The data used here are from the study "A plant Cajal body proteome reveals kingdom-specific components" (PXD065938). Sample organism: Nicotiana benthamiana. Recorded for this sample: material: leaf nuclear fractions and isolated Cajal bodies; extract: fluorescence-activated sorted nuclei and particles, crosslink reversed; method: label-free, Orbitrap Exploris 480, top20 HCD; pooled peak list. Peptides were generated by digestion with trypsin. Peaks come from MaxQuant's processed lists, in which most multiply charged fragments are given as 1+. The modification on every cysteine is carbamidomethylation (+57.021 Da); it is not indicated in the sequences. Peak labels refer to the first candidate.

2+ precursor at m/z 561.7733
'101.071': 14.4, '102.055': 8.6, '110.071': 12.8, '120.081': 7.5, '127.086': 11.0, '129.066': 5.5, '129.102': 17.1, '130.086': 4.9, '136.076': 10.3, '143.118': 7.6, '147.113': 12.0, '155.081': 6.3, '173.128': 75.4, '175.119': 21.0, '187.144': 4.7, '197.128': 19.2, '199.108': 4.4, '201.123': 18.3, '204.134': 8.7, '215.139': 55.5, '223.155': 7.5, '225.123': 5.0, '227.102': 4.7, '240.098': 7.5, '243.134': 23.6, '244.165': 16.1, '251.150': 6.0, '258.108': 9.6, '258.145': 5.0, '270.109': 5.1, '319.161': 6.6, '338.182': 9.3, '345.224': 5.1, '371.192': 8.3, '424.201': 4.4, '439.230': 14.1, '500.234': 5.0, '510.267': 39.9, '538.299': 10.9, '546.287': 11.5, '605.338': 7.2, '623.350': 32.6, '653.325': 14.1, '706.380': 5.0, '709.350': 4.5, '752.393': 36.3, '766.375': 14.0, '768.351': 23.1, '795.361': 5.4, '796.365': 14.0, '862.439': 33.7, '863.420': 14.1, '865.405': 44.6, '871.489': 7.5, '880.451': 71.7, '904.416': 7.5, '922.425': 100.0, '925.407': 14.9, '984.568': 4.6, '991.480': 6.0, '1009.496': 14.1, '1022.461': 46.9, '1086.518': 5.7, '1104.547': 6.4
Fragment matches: {"175.119": "y1 +R", "338.182": "y2 +Y", "538.299": "y4 +TV", "653.325": "y5 +D", "768.351": "y6 +D", "865.405": "y7 +P", "922.425": "y8 +G", "201.123": "b2 +SI", "258.145": "b3 +G", "424.201": "y7-H2O²⁺", "904.416": "y8-H2O", "173.128": "a2", "270.109": "GPD internal", "136.076": "Y immonium"}
Match: SIGPDDTVYR
Est. probability: 98%
Competing matches: nothing close
PTMs: none
Elemental formula: C48H75N13O18
Precursor error: -2.9 ppm
Explained intensity: 33%
Measured neutral mass: 1121.532 Da
Residues the ladder does not order: S1-I2, T7-V8